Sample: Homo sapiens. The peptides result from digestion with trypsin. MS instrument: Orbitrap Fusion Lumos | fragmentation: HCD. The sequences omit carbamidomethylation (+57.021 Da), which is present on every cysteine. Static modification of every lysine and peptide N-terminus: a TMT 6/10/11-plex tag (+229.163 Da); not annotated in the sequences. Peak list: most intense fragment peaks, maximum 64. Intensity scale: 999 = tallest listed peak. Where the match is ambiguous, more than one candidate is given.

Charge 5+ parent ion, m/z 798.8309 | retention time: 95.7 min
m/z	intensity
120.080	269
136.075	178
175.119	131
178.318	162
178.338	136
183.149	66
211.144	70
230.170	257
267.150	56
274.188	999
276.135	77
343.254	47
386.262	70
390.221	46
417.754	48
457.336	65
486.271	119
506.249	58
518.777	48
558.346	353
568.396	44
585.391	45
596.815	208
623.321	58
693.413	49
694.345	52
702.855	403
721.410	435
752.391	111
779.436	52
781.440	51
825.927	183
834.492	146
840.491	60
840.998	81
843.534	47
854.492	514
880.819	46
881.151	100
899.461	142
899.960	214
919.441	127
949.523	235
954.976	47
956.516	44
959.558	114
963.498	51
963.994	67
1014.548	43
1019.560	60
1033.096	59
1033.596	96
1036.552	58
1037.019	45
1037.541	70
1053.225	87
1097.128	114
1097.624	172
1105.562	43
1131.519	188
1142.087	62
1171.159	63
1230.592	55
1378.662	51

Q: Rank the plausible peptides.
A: LSQYLDSSQVKPLFQFFVPDALNDRHPDVR
Confidence: 99%

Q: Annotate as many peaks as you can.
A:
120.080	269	Imm-F
136.075	178	Imm-Y
175.119	131	y1
178.318	162	none
178.338	136	none
183.149	66	int(PL-CO)
211.144	70	int(PL)
230.170	257	tag ion
267.150	56	none
274.188	999	y2
276.135	77	int(FQ)
343.254	47	b1
386.262	70	none
390.221	46	y6++
417.754	48	none
457.336	65	int(VK)
486.271	119	y4
506.249	58	int(DRHP)
518.777	48	none
558.346	353	b3
568.396	44	none
585.391	45	int(QVK)
596.815	208	y10++
623.321	58	y5
693.413	49	a4
694.345	52	y12-NH3++
702.855	403	y12++
721.410	435	b4
752.391	111	y13++
779.436	52	y6
781.440	51	none
825.927	183	y14++
834.492	146	b5
840.491	60	none
840.998	81	none
843.534	47	none
854.492	514	b11++
880.819	46	y20+++
881.151	100	y20+++ iso1
899.461	142	y15++
899.960	214	y15++ iso1
919.441	127	none
949.523	235	b6
954.976	47	y16-NH3++
956.516	44	y22+++
959.558	114	b13++
963.498	51	y16++
963.994	67	y16++ iso1
1014.548	43	y24+++
1019.560	60	none
1033.096	59	b14++
1033.596	96	b14++ iso1
1036.552	58	b7
1037.019	45	y17++
1037.541	70	none
1053.225	87	none
1097.128	114	b15++
1097.624	172	b15++ iso1
1105.562	43	b8-H2O
1131.519	188	none
1142.087	62	y19++
1171.159	63	none
1230.592	55	none
1378.662	51	none

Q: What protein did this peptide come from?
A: Stalled ribosome sensor GCN1 (GCN1, Q92616), residues 1244 to 1273.